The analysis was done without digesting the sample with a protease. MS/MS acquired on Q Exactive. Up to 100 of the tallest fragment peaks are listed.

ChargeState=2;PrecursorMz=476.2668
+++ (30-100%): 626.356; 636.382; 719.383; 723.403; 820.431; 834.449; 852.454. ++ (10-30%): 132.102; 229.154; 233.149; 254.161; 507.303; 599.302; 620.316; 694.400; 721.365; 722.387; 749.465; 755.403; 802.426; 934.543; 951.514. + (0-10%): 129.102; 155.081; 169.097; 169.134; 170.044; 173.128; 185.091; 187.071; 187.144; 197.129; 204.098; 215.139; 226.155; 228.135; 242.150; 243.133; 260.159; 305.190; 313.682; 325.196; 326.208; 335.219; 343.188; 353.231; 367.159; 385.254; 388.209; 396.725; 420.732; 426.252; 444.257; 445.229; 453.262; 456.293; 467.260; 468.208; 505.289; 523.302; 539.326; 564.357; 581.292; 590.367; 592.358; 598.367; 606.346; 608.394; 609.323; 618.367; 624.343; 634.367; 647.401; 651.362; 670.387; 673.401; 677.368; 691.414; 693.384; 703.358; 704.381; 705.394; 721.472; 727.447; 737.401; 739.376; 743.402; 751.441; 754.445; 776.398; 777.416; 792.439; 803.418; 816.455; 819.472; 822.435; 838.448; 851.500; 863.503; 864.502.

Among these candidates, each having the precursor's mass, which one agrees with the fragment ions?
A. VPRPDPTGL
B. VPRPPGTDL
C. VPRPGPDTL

Which one? C, VPRPGPDTL. In terms of matched b and y ions, the counts are 7 for A, 8 for B and 11 for C.

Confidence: near certain, 99%
Peaks accounted for:
- y8, 852.45
- b7, 719.38
- b8, 820.43
- y8-H2O, 834.45
- int. PRPGPD, 620.32
- y1, 132.10
- y6, 599.30
- y7, 755.40
- y2, 233.15
- b8-H2O, 802.43
- int. PR, 254.16
- b5, 507.30
- b3, 353.23
- parent-H2O²⁺, 467.26
- a8, 792.44
- y6-H2O, 581.29
- a2, 169.13
- b2, 197.13
- int. PGPD, 367.16
- y2-H2O, 215.14
- b3-H2O, 335.22
- int. PRPGP, 505.29
- int. PG, 155.08
- int. PGPDT, 468.21
- y4, 445.23
Further peaks fit a co-eluting peptide: APRPTIINA, 2+, precursor 476.78. Ions: b2 169.10, y2 204.10, b3 325.20, b5 523.30, b6 636.38, b7 749.47, b8 863.50